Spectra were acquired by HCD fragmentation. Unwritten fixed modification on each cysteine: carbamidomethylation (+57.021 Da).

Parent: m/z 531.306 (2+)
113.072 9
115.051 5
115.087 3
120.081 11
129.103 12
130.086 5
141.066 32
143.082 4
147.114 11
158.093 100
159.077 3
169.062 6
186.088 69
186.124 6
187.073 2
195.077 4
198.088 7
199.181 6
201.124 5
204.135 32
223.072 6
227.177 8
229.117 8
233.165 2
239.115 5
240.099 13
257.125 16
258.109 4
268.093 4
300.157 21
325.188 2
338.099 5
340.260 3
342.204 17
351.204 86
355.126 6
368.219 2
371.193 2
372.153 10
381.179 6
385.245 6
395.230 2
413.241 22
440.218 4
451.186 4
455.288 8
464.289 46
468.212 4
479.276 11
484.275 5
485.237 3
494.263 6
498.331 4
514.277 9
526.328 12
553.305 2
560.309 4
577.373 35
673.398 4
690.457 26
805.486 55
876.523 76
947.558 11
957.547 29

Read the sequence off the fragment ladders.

Converting the precursor at m/z 531.306 (2+) to neutral mass gives 1060.597 Da.

Reading the y ions from the C-terminus, with water plus a proton (19.018) as the start:
y1 147.114: +128.096 = K
y2 204.135: +57.021 = G
y3 351.204: +147.069 = F
y4 464.289: +113.085 = L/I
y5 577.373: +113.084 = L/I
y6 690.457: +113.084 = L/I
y7 805.486: +115.029 = D
y8 876.523: +71.037 = A
y9 947.558: +71.035 = A
End of the y ladder to MH+: 114.05 = N

The b series is read from the N-terminus and starts from a proton (1.007):
b2 186.088: +185.081 = a mass that would fit A + N, or G + Q
b3 257.125: +71.037 = A
b4 372.153: +115.028 = D
b5 485.237: +113.084 = L/I

matched_peptide = NAADLLIFGK; calculated_mass = 1060.592 Da. The steps do not tell L from I, so the letters chosen there are not shown by the ladders.

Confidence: 99%
Assignments:
  147.114 y1
  204.135 y2
  351.204 y3
  464.289 y4
  577.373 y5
  690.457 y6
  805.486 y7
  876.523 y8
  947.558 y9
  186.088 b2
  257.125 b3
  372.153 b4
  485.237 b5
  129.103 y1-H2O
  130.086 y1-NH3
  186.124 y2-H2O
  169.062 b2-NH3
  239.115 b3-H2O
  240.099 b3-NH3
  355.126 b4-NH3
  468.212 b5-NH3
  158.093 a2
  115.087 internal-AA-CO
  143.082 internal-AA
  159.077 internal-AD-CO
  187.073 internal-AD
  199.181 internal-LL-CO
  201.124 internal-DL-CO
  227.177 internal-LL
  229.117 internal-DL
  258.109 internal-AAD
  300.157 internal-ADL
  340.260 internal-LLI
  342.204 internal-DLL
  371.193 internal-AADL
  413.241 internal-ADLL
  455.288 internal-DLLI
  120.081 imm. F